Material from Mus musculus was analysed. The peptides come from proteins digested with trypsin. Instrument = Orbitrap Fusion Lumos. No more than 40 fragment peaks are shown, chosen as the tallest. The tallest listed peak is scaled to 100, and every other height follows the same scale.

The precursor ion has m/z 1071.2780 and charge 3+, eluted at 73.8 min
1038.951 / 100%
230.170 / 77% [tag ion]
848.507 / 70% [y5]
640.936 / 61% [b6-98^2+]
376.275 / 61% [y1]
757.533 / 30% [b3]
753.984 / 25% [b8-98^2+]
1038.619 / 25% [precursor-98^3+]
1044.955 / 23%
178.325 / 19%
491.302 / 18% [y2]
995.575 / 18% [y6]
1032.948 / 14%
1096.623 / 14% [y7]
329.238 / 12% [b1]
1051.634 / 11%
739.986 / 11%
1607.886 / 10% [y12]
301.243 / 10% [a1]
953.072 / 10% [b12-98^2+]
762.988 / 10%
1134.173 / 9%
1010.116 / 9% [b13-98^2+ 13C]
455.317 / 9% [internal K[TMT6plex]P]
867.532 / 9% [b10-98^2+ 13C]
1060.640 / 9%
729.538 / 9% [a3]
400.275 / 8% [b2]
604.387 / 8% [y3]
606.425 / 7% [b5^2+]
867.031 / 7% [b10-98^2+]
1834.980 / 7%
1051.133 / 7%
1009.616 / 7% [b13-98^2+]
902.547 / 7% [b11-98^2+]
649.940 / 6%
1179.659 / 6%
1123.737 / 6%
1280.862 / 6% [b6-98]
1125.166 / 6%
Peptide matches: {"[TMT6plex]-VAK[TMT6plex]PK[TMT6plex]S[Phospho]PEPEATLTFPFLDK[TMT6plex]": "99%"}
Mods: a TMT 6/10/11-plex tag on the N-terminus, a TMT 6/10/11-plex tag on K3, a TMT 6/10/11-plex tag on K5, phosphorylation on S6 and a TMT 6/10/11-plex tag on K20 | Intensity explained: 68% | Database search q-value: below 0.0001 | Protein match: LIM and calponin homology domains-containing protein 1 (Limch1, Q3UH68) | Position in protein: 714-733 | Taxon: Mus musculus | Observed mass: 3210.812 Da